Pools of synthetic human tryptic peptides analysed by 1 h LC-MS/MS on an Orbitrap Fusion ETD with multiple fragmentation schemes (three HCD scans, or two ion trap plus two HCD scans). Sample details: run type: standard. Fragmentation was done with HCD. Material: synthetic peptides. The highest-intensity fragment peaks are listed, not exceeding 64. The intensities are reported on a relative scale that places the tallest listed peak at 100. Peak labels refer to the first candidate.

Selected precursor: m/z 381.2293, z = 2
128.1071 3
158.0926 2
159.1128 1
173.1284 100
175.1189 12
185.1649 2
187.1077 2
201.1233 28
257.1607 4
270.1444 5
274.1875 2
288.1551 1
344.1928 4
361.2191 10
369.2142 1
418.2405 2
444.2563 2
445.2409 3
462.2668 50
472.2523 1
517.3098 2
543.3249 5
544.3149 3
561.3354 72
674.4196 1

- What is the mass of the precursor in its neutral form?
  The m/z less the proton mass (1.00728), all multiplied by 2, is 760.444 Da.

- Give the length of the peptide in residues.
  Length: 7 residues.

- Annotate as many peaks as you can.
  * 158.0926 = y1-NH3
* 159.1128 = internal SV-CO
* 173.1284 = a2
* 175.1189 = y1
* 187.1077 = internal SV
* 201.1233 = b2
* 257.1607 = y2-NH3
* 270.1444 = internal VTS-H2O
* 274.1875 = y2
* 288.1551 = internal VTS
* 344.1928 = y3-NH3
* 361.2191 = y3
* 444.2563 = y4-H2O
* 445.2409 = y4-NH3
* 462.2668 = y4
* 543.3249 = y5-H2O
* 561.3354 = y5
* 674.4196 = y6

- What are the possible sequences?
  1. SLVTSVR, probability 99%